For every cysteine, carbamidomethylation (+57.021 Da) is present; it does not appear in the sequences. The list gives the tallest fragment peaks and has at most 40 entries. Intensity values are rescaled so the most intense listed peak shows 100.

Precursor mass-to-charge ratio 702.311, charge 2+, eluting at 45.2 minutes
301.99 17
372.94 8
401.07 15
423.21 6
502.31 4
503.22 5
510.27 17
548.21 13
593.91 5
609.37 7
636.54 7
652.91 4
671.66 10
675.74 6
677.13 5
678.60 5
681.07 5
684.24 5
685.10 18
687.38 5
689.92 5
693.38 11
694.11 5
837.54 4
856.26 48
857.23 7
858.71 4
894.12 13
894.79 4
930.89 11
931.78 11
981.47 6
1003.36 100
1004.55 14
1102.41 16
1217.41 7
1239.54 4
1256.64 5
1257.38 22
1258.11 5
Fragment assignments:
1003.36  y8+
856.26  y7+
1257.38  b11+
510.27  y4+
301.99  b3+
1102.41  y9+
401.07  b4+
1004.55  y8+ iso1
548.21  b5+
894.12  b8+
693.38  prec-H2O++
857.23  y7+ iso1
1217.41  y10+
609.37  y10++
423.21  y3+
1239.54  b11-H2O+
502.31  y8++
First choice: DADVFCGESYLK
Reliability: high, 99%
PTMs: only the fixed ones
Molecular formula: C61H90N14O22S
Calculated monoisotopic mass: 1402.6075 Da
Bonds covered: 7 of 11
Precursor neutral mass: 1402.607 Da
Residues whose order the peaks leave open: D1-A2, C6-E8, Y10-L11

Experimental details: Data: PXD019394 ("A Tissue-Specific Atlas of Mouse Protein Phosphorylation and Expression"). Organism: Mus musculus. Experimental condition: run type: fraction series; material: testis; extract: phosphopeptides, SCX-IMAC enrichment; fraction: 6. Enzymatic digestion was performed using trypsin. The spectra come from LTQ Orbitrap, and fragmentation was by CID. Expect fragment mass errors of up to 0.5 m/z.